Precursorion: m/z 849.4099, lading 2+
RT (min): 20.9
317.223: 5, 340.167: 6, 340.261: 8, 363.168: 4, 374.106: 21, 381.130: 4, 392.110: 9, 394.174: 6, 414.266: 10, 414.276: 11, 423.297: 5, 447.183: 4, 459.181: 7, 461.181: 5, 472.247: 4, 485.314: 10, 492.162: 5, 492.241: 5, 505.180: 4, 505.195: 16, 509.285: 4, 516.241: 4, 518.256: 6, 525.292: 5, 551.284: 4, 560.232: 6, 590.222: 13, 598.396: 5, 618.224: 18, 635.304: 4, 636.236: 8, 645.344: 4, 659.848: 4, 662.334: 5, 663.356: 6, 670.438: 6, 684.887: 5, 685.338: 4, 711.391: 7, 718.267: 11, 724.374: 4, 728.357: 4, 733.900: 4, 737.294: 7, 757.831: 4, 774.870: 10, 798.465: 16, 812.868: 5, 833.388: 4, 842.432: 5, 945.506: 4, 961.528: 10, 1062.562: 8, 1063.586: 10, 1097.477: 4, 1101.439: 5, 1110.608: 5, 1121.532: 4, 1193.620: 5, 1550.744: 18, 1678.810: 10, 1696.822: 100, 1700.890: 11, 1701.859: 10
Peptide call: EDM(ox)LMTYEALAPLGK (firm, 99%)
Chemical formula: C74H120N16O25S2; Calculated mass: 1696.8052 Da; Share of listed intensity explained: 30%; Backbone bonds with an ion: 9 of 14; Taxon: Akkermansia muciniphila; Precursor neutral mass: 1696.805 Da; Termini: one end was not made by the enzyme; Residues the ladder does not order: E1-M3, E8-A9, L13-K15
What each peak is: y3 (317.223) | y4 (414.266) | y5 (485.314) | y6 (598.396) | y8 (798.465) | y9 (961.528) | y11 (1193.620) | b3 (392.110) | b4 (505.195) | b5 (636.236) | b6 (737.294) | y12-NH3++ (645.344) | y14-H2O (1550.744) | b3-H2O (374.106) | b5-H2O (618.224)

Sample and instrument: This sample is of Akkermansia muciniphila ATCC BAA-835 origin. Experimental condition: strain: ATCC BAA-835; treatment: monoculture; medium: BHI base medium; material: cell pellet; time: 24 h. The protease here was trypsin. Spectra from timsTOF Pro.